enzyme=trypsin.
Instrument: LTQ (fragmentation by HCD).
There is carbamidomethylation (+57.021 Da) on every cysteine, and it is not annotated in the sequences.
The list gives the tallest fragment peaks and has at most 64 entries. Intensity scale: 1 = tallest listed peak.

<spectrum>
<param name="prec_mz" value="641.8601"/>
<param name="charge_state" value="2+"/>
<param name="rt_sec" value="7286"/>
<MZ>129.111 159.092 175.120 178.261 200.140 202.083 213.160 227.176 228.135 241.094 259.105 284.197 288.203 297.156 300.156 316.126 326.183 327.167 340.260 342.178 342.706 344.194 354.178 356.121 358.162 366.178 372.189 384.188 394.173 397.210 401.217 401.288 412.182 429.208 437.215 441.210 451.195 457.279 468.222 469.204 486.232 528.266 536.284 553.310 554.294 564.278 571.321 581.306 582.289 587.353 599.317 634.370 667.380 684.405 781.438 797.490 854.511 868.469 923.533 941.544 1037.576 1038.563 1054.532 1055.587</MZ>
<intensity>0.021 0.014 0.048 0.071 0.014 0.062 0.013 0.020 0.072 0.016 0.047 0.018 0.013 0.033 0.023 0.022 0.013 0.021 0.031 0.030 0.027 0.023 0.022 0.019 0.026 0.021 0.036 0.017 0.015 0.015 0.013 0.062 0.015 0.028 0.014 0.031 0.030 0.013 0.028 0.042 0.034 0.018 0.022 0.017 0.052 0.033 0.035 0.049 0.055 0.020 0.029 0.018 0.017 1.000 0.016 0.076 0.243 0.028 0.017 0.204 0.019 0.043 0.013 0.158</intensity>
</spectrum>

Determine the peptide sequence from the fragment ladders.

From precursor m/z 641.8601 and charge 2+, the neutral mass comes to 1281.706 Da.

The y series goes from the C-terminus, and its starting value is water plus a proton (19.018):
y1 175.120: +156.102 = R
y2 288.203: +113.083 = L/I
y3 401.288: +113.085 = L/I
y 587.353: +186.065 = tentatively W, or A + D, or E + G, order unknown
y 684.405: +97.052 = P
y 797.490: +113.085 = L/I
y 854.511: +57.021 = G
y 941.544: +87.033 = S
y 1055.587: +114.043 = N
MH+ minus the last y ion: 227.13 = tentatively A + R, or L/I + N, or Q + V, order unknown

We read the b series from the N-terminus, starting from a proton (1.007):
b 228.135: +227.128 = tentatively A + R, or L/I + N, or Q + V, order unknown
b 342.178: +114.043 = N
b 429.208: +87.030 = S
b 486.232: +57.024 = G
b 599.317: +113.085 = L/I

Putting the steps together: [gap 227.128]NSGLP[gap 186.065]LLR. This is not a full sequence. Each L may be isoleucine.

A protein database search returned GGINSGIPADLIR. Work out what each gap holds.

227.128 Da is GGI, whose residues add up to 227.127.
186.065 Da is AD, whose residues add up to 186.064.
Total: 1281.704 Da calculated, 1281.706 Da from the precursor.

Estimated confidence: 0.99
Peak identities:
ion	m/z
y6	684.405
y8	854.511
y9	941.544
y10	1055.587
y7	797.490
b3	228.135
y3	401.288
NS internal	202.083
b7-NH3	582.289
b7-H2O	581.306
y1	175.120
NSG internal	259.105
y10-NH3	1038.563
b6-NH3	469.204
GINS internal	372.189
a7	571.321
b6	486.232
b4	342.178
b7	599.317
b6-H2O	468.222
b5	429.208
y6++	342.706
ADL internal	300.156
LI internal	227.176
y5	587.353
y10-H2O	1037.576
y9-H2O	923.533
y6-NH3	667.380
NSG-H2O internal	241.094
IPAD internal	397.210
b5-NH3	412.182
a3	200.140
y2	288.203
a5	401.217